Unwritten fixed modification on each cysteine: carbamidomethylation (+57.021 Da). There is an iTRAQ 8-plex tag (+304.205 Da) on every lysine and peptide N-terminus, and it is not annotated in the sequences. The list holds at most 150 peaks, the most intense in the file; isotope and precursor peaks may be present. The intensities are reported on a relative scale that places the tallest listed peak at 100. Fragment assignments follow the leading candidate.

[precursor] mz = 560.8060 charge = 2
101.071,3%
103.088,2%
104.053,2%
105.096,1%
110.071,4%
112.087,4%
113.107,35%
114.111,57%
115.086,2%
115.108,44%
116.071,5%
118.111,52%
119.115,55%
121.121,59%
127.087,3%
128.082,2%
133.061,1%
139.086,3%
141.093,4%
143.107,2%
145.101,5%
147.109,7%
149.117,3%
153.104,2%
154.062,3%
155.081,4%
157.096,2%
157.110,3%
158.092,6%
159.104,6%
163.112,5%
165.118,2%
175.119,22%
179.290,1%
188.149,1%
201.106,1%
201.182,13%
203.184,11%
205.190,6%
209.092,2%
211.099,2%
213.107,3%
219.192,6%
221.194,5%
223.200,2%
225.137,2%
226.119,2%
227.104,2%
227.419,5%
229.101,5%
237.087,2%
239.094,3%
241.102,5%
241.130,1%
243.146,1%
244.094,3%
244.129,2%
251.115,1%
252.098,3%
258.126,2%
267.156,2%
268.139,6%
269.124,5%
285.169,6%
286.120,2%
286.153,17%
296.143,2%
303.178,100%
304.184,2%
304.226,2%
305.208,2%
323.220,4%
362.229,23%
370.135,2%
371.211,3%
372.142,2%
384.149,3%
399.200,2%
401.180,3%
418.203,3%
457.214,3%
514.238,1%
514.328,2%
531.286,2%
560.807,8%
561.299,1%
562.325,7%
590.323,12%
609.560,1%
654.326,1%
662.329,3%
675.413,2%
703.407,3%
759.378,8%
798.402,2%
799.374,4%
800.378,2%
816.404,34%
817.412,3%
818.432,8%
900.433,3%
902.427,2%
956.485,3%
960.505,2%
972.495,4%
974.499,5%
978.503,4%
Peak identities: y1 = 175.119, y2 = 303.178, y3 = 418.203, y4 = 531.286, y5 = 662.329, y6 = 759.378, b1 = 362.229, b3 = 590.323, b4 = 703.407, b5 = 818.432, y1-NH3 = 158.092, y2-NH3 = 286.153, y3-NH3 = 401.180, a4 = 675.413, precursor^2 = 560.807, internal PM-CO = 201.106, internal PM = 229.101, imm Q = 101.071, imm M = 104.053, imm R-NH3 = 112.087, intact tag = 305.208, reporter ion = 113.107, reporter ion = 114.111, reporter ion = 115.108, reporter ion = 118.111, reporter ion = 119.115, reporter ion = 121.121, y2 13C = 304.184
Ranking:
1. GPMIDQR (0.99)
PTMs: only the fixed ones
Formula: C40[13C]7H81N14[15N]O14S
Mass error: -3.5 ppm
Matched intensity: 66%
Bond coverage: 6 of 6
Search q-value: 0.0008
Precursor neutral mass: 1119.597 Da
Residues whose order the peaks leave open: none

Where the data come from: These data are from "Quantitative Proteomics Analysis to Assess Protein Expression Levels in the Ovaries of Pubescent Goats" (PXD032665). Source species: Capra hircus. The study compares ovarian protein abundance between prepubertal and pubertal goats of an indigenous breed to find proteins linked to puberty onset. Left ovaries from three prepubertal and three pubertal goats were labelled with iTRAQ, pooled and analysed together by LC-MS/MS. Proteolytic enzyme: trypsin. Instrument for these spectra: Q Exactive HF.